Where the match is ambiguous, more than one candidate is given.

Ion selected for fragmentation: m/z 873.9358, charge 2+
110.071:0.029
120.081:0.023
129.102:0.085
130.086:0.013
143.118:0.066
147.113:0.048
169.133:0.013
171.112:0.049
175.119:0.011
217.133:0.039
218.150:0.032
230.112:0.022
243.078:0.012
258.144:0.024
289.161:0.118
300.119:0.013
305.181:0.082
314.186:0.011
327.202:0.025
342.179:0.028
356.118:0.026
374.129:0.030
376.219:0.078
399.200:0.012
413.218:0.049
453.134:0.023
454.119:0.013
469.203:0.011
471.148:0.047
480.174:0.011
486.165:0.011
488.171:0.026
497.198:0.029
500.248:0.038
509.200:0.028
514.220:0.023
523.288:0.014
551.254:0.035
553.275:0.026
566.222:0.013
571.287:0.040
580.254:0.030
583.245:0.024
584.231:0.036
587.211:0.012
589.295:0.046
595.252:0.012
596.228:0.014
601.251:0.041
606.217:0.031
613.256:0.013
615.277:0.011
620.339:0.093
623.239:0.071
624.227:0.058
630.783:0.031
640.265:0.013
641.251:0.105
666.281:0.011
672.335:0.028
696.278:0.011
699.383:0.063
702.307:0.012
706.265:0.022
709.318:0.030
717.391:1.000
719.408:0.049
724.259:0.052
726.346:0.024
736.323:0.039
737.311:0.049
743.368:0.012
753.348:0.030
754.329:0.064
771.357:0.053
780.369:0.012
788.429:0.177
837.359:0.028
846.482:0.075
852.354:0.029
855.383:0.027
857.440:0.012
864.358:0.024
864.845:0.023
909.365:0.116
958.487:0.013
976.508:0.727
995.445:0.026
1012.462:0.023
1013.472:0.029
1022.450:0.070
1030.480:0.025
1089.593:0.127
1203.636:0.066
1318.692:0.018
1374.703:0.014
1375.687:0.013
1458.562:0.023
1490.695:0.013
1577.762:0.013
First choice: GLSN(+0.98)GNNITSAPPFASAK (confidence 85%) or GLSNGN(+0.98)NITSAPPFASAK (confidence 10%)
Modifications: deamidation on N4
Error: -0.8 ppm
Matched intensity: 65%
Bonds covered: 14 of 17
Protein match: Nuclear pore complex protein Nup50 (NUP50, Q9UKX7)
Position in protein: 87-104
Protein's organism: Homo sapiens
Order taken from the database: G1-L2, G5-N6, T9-S10
Annotated peaks, assuming the first:
- y7, 717.391
- y10, 976.508
- y8, 788.429
- y11, 1089.593
- b7-17, 641.251
- y6, 620.339
- y1-18, 129.102
- y3, 305.181
- y4, 376.219
- y12, 1203.636
- a2, 143.118
- b8-17, 754.329
- y7-18, 699.383
- b8, 771.357
- internal APPF, 413.218
- b2, 171.112
- y1, 147.113
- internal PPFASA, 571.287
- internal PPFAS, 500.248
- y2, 218.150
- b8-18, 753.348
- internal SN(+0.98)GN, 374.129
- b11-18 iso1, 1013.472
- internal NNI, 342.179
- b9-17, 855.383
- b11, 1030.480
- b3, 258.144
- immonium F, 120.081
- b11-18, 1012.462
- internal ASA, 230.112
- y5, 523.288
- y14, 1374.703
- b7-18, 640.265
- y1-17, 130.086
- internal GNNI, 399.200
- y16-17(2+), 780.369
- a8, 743.368

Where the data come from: The sample analysed here came from Homo sapiens. Fragmentation type: HCD.